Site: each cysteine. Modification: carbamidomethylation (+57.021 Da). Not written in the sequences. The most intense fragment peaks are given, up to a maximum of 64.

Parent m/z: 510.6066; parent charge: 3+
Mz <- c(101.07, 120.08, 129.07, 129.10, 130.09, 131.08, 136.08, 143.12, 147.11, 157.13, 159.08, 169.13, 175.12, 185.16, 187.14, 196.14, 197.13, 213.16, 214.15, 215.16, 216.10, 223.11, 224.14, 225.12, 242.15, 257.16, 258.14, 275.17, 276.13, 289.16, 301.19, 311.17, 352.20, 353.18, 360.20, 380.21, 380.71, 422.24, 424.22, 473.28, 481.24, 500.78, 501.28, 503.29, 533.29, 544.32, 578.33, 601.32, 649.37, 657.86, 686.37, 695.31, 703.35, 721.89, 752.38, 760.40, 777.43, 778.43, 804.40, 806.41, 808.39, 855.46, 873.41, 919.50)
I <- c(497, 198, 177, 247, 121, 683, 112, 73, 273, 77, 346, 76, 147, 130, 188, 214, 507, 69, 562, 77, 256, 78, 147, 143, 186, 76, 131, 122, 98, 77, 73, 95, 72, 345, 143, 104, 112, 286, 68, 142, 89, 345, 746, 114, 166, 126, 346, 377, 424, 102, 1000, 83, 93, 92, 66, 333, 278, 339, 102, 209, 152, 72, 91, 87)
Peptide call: SAGLSDRGEIAIGQR
Estimated confidence: confident, 99%
Next best: n/a
Calculated mass: 1528.7958 Da; Error: +1.4 ppm; Matched intensity: 35%; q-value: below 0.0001; Measured neutral mass: 1528.798 Da; Order not shown by the fragments: S5-R7, G8-E9, G13-Q14
Peak annotations: 101.07 [imm Q] | 131.08 [a(2)] | 159.08 [b(2)] | 175.12 [y(1)] | 216.10 [b(3)] | 242.15 [AGL internal] | 258.14 [GLS internal] | 311.17 [b(4)-H2O] | 360.20 [y(3)] | 422.24 [y(8) 2+] | 473.28 [y(4)] | 544.32 [y(5)] | 601.32 [y(11) 2+] | 657.86 [y(12) 2+] | 686.37 [y(13) 2+] | 721.89 [y(14) 2+] | 873.41 [b(9)]

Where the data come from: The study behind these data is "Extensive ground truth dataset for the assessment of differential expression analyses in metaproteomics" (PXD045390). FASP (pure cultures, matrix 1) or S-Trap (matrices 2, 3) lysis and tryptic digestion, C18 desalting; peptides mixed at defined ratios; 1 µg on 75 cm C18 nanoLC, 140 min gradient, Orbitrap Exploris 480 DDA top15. Protein digestion was performed with trypsin. Fragmentation: HCD; instrument: Orbitrap Exploris 480.